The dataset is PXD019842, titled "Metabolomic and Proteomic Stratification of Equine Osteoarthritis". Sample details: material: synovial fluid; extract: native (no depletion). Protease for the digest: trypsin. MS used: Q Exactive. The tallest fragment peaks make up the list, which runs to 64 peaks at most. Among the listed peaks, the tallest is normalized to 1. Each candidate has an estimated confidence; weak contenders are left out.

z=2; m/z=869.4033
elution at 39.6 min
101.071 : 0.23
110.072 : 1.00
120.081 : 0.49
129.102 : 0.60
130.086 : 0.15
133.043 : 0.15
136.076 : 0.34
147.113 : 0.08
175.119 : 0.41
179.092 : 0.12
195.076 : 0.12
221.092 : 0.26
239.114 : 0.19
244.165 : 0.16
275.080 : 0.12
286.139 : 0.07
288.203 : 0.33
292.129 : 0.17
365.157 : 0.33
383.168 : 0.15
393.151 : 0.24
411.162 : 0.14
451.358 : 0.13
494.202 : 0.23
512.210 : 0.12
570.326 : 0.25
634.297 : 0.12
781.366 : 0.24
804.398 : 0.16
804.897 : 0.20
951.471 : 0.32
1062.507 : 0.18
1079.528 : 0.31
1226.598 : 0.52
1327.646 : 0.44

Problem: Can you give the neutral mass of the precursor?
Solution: Result 1736.792 Da; calc: (m/z − 1.00728) × 2.

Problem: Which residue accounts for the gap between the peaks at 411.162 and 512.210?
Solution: Spacing 101.048 -> threonine (T), residue mass 101.048.

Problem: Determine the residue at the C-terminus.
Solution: The residue is arginine (R).

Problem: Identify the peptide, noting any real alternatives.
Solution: EGSHTFQGLFGC(+57.02)ELR, very strong, 99%

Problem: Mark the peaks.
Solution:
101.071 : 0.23 immonium Q
110.072 : 1.00 immonium H
120.081 : 0.49 immonium F
129.102 : 0.60 n/a
130.086 : 0.15 n/a
133.043 : 0.15 immonium C(cam)
136.076 : 0.34 n/a
147.113 : 0.08 n/a
175.119 : 0.41 y1
179.092 : 0.12 n/a
195.076 : 0.12 n/a
221.092 : 0.26 n/a
239.114 : 0.19 int(HT)
244.165 : 0.16 n/a
275.080 : 0.12 n/a
286.139 : 0.07 n/a
288.203 : 0.33 y2
292.129 : 0.17 n/a
365.157 : 0.33 n/a
383.168 : 0.15 a4
393.151 : 0.24 b4-H2O
411.162 : 0.14 b4
451.358 : 0.13 n/a
494.202 : 0.23 b5-H2O
512.210 : 0.12 b5
570.326 : 0.25 n/a
634.297 : 0.12 y5
781.366 : 0.24 y6
804.398 : 0.16 n/a
804.897 : 0.20 n/a
951.471 : 0.32 y8
1062.507 : 0.18 y9-NH3
1079.528 : 0.31 y9
1226.598 : 0.52 y10
1327.646 : 0.44 y11

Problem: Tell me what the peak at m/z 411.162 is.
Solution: Ion b4 is the peak at m/z 411.162: the first 4 residues (EGSH), charge 1+.

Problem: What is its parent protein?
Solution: Zinc-alpha-2-glycoprotein (AZGP1, A0A3Q2I8Y6), residues 137 to 151.

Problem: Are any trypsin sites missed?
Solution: Missed sites: 0.

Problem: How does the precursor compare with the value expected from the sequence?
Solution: Expected m/z 869.4043; deviation -1.2 ppm.